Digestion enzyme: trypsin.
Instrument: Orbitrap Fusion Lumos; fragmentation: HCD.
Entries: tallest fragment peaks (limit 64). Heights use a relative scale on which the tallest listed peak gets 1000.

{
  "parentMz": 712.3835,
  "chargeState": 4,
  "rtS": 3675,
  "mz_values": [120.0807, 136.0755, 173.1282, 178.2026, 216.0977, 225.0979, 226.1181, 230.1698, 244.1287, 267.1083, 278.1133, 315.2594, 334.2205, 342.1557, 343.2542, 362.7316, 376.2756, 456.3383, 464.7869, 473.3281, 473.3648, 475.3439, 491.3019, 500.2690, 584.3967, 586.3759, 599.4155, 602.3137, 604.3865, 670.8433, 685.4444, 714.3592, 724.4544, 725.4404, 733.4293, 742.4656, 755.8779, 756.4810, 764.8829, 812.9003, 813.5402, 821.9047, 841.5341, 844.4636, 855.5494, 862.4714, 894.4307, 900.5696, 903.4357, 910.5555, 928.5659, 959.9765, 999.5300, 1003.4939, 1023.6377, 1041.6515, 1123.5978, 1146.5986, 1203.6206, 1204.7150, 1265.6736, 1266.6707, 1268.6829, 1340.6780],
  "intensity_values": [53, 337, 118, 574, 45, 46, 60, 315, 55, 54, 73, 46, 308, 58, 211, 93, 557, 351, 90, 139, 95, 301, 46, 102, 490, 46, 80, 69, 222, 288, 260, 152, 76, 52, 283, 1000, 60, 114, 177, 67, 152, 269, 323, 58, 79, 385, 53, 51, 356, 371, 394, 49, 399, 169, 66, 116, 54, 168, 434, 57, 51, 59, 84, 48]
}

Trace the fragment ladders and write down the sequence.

The precursor, m/z 712.3835 with charge state 4+, has neutral mass 2845.505 Da.

y series (read from the C-terminus; start 19.018, water plus a proton):
y1 376.2756: +357.2578 = K(+229.16)
y2 475.3439: +99.0683 = V
y3 604.3865: +129.0426 = E
y4 733.4293: +129.0428 = E
y5 862.4714: +129.0421 = E
y6 999.5300: +137.0586 = H
y7 1146.5986: +147.0686 = F
y8 1203.6206: +57.0220 = G
y9 1340.6780: +137.0574 = H
Last y ion to MH+: 1505.83 = a gap that this step does not resolve

Stepping through the b ions from the N-terminus, beginning from a proton (1.007):
b1 343.2542: +342.2469 = L/I with the terminal +229.16
b2 456.3383: +113.0841 = L/I
b3 584.3967: +128.0584 = Q
b4 685.4444: +101.0477 = T
b5 742.4656: +57.0212 = G
b6 841.5341: +99.0685 = V
b7 928.5659: +87.0318 = S
b8 1041.6515: +113.0856 = L/I
b9 1204.7150: +163.0635 = Y

Given the precursor mass, the b ion at 1204.7150 and the y ion at 1340.6780 break bonds that are 302.13 apart: a gap that this step does not resolve

Sequence with mass gaps: [TMT6plex]-LLQTGVSLY{302.13}HGFHEEEVK[TMT6plex]. Each L may be isoleucine.

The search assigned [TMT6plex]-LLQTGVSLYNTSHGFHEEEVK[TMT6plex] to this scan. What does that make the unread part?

Gap 302.13 -> NTS (302.123)
Whole peptide: calculated 2845.502 Da, measured 2845.505.

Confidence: 0.99
Assignments:
b5	742.47
y1	376.28
b3	584.40
y8	1203.62
y6	999.53
b7	928.57
y5	862.47
b7-H2O	910.56
y13 2+	903.44
b2	456.34
immonium Y	136.08
b6	841.53
intact tag	230.17
y2	475.34
y9 2+	670.84
y4	733.43
y12 2+	821.90
b4	685.44
y3	604.39
b1	343.25
y11 2+	764.88
y15 2+	1003.49
y7	1146.60
y10 2+	714.36
a6	813.54
b8	1041.65
y6 2+	500.27
b5-H2O	724.45
internal-YN	278.11
y8 2+	602.31
y12-H2O 2+	812.90
b8-H2O	1023.64
y11-H2O 2+	755.88
internal-GVS-H2O	226.12
y5-H2O	844.46
internal-HGF	342.16
b9	1204.72
internal-GVS	244.13
internal-HE	267.11
immonium F	120.08
y13-H2O 2+	894.43
b5-NH3	725.44
a7	900.57
y14 2+	959.98
y9	1340.68
y3-H2O	586.38
a1	315.26
internal-SH	225.10
internal-NT	216.10